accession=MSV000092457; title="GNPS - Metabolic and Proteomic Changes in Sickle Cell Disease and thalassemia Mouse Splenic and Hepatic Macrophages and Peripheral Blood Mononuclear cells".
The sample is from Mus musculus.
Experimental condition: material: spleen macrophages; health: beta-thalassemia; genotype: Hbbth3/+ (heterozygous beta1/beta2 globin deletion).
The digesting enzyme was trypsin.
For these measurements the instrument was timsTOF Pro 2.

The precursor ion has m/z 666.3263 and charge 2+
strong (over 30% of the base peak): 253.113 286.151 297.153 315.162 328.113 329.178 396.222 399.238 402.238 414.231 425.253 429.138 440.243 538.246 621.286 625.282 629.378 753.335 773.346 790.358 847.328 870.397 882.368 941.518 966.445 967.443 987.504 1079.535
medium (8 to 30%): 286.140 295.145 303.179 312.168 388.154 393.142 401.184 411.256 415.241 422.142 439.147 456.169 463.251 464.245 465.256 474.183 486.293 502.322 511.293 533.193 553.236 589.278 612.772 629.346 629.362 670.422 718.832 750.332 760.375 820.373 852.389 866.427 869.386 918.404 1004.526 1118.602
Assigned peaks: 253.113 -> y2; 297.153 -> b3-H2O; 315.162 -> b3; 328.113 -> internal-PDD; 329.178 -> internal-TVQ; 396.222 -> b4-H2O; 414.231 -> b4; 456.169 -> internal-QPDD; 463.251 -> y4; 538.246 -> internal-PDDPI; 790.358 -> y7; 852.389 -> b8-NH3; 869.386 -> b8; 918.404 -> y8; 966.445 -> b9; 967.443 -> b9 13C; 1079.535 -> b10
Peptide call: NVTVQPDDPISF
Confidence: near certain, 99%
Error: -1.8 ppm
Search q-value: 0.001
Precursor neutral mass: 1330.638 Da